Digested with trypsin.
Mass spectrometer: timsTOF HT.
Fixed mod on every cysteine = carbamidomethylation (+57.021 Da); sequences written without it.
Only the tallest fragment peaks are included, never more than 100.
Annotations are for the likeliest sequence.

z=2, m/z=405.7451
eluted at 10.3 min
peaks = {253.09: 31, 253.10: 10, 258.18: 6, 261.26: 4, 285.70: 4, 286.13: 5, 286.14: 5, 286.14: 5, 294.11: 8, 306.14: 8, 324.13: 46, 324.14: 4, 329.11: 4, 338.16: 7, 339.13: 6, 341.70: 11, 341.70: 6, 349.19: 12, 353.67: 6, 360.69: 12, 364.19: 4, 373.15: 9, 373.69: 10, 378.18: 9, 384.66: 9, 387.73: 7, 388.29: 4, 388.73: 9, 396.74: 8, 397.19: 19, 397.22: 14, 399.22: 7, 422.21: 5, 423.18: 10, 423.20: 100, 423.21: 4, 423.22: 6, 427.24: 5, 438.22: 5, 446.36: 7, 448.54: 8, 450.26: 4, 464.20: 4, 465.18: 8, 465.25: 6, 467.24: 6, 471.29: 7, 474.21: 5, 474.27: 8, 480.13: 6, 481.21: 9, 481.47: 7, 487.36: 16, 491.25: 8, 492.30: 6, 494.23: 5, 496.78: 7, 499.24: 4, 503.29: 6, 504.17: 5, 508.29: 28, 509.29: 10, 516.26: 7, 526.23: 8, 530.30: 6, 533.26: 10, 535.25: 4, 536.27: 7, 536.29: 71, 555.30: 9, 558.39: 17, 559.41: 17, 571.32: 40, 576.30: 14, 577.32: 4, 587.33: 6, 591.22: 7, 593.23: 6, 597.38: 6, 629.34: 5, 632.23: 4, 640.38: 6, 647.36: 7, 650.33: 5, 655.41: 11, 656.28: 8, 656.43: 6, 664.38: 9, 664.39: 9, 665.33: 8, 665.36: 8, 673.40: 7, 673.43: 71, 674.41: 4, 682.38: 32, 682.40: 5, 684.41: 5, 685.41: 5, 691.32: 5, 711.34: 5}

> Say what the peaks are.
y3 +LKK at 388.29 | y4 +V at 487.36 | y5 +A at 558.39 | y6 +D at 673.43 | b2 +HD at 253.10 | b3 +A at 324.13 | b4 +V at 423.20 | b5 +L at 536.29 | b6 +K at 664.38 | y2-NH3 at 258.18 | y6-H2O at 655.41 | b6-NH3 at 647.36 | parent-H2O^2 at 396.74 | internal DAV at 286.14 | internal DAVL at 399.22

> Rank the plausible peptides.
HDAVLKK
Confidence in the match: high

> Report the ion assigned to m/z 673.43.
That's y6 at m/z 673.43, in other words the last 6 residues (DAVLKK), charge 1+.